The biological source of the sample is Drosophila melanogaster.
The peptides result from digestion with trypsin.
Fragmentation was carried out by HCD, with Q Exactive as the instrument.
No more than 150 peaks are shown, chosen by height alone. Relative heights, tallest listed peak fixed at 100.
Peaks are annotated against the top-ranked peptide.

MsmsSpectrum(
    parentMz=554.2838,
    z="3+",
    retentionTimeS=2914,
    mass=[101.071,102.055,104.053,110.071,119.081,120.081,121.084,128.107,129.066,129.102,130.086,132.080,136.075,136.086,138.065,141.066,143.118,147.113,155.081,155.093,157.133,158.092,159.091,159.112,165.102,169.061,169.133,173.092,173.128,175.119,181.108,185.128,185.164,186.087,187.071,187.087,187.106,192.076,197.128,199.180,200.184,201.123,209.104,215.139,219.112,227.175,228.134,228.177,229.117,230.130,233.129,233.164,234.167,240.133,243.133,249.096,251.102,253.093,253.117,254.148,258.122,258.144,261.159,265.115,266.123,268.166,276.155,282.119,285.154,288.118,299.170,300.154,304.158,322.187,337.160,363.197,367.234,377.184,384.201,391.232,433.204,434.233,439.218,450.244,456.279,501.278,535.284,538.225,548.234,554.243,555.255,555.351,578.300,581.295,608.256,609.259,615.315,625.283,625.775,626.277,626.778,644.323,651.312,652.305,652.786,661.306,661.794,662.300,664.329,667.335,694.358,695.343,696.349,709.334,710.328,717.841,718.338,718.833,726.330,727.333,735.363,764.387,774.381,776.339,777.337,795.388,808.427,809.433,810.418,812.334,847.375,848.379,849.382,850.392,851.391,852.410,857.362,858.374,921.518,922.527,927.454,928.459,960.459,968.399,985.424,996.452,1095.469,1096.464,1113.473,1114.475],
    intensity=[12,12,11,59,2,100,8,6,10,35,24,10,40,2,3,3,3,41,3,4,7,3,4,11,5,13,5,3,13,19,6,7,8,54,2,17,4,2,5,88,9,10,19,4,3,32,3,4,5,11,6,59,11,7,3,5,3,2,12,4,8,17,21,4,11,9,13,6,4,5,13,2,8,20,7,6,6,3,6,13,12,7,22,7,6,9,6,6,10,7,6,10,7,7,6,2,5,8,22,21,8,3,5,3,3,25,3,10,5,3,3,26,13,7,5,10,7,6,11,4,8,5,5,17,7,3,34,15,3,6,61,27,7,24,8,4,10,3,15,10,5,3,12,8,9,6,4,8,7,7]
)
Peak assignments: 147.11 [y1], 276.16 [y2], 439.22 [y3], 625.28 [y5], 726.33 [y6], 857.36 [y7], 985.42 [y8], 1113.47 [y9], 625.78 [y10^2], 717.84 [y12^2], 774.38 [y13^2], 227.18 [b2], 129.10 [y1-H2O], 130.09 [y1-NH3], 258.14 [y2-H2O], 608.26 [y5-NH3], 968.40 [y8-NH3], 1095.47 [y9-H2O], 1096.46 [y9-NH3], 548.23 [y9-H2O^2], 652.79 [y11-NH3^2], 199.18 [a2], 288.12 [internal-TAD], 322.19 [internal-LAH], 337.16 [internal-AHQ], 450.24 [internal-LAHQ], 101.07 [immonium Q], 102.06 [immonium E], 104.05 [immonium M], 110.07 [immonium H], 136.08 [immonium Y], 200.18 [a2 isotope], 228.18 [b2 isotope], 609.26 [y5-NH3 isotope], 626.28 [y10^2 isotope], 626.78 [y10^2 2nd isotope], 718.34 [y12^2 isotope], 718.83 [y12^2 2nd isotope], 727.33 [y6 isotope], 1114.48 [y9 isotope]
Match: LLLAHQQMTADYEK (prob. 0.99)
Chemical formula: C73H117N19O23S
Calculated mass: 1659.8290 Da
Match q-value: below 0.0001
Protein: Kinesin heavy chain (Khc, P17210)
Precursor neutral mass: 1659.830 Da
Residues the ladder does not order: L3-A4, A10-D11